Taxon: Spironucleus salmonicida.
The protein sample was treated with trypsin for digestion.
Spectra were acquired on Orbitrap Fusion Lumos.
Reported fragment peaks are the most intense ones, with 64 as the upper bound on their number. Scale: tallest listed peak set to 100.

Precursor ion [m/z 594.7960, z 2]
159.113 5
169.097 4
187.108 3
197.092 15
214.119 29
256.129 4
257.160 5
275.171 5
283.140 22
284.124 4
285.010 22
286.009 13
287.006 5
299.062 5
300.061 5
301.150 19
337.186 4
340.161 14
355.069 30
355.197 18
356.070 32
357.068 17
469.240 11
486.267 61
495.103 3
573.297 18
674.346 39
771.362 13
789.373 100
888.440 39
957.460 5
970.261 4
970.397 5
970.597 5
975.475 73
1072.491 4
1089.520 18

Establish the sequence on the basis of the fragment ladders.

The neutral mass of the precursor (m/z 594.7960, 2+) is 1187.577 Da.

y ladder as read from the C-terminus, with water plus a proton (19.018) as the base:
y2 275.171: +256.153 = possibly K + Q
y4 486.267: +211.096 = possibly N + P
y5 573.297: +87.030 = S
y6 674.346: +101.049 = T
y7 789.373: +115.027 = D
y8 888.440: +99.067 = V
y9 975.475: +87.035 = S
y10 1089.520: +114.045 = N
Delta (MH+ - last y): 99.06 = V

With a proton (1.007) as the starting point, the b ladder from the N-terminus reads:
b2 214.119: +213.112 = possibly G + R, or N + V
b3 301.150: +87.031 = S

These steps get as far as VNSVDTS[211.096 Da][256.153 Da], leaving the gaps open.

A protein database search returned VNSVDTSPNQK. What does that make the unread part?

PN accounts for the 211.096 gap (calc. 211.096).
QK accounts for the 256.153 gap (calc. 256.154).
Whole peptide: calculated 1187.578 Da, measured 1187.577.

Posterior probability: 99%
Annotation: 159.113 is int SV-CO | 169.097 is int SV-H2O | 187.108 is int SV | 197.092 is b2-NH3+ | 214.119 is b2+ | 257.160 is y2-H2O+ | 275.171 is y2+ | 283.140 is b3-H2O+ | 284.124 is b3-NH3+ | 301.150 is b3+ | 340.161 is int PNQ | 469.240 is y4-NH3+ | 486.267 is y4+ | 573.297 is y5+ | 674.346 is y6+ | 771.362 is y7-H2O+ | 789.373 is y7+ | 888.440 is y8+ | 957.460 is y9-H2O+ | 975.475 is y9+ | 1072.491 is y10-NH3+ | 1089.520 is y10+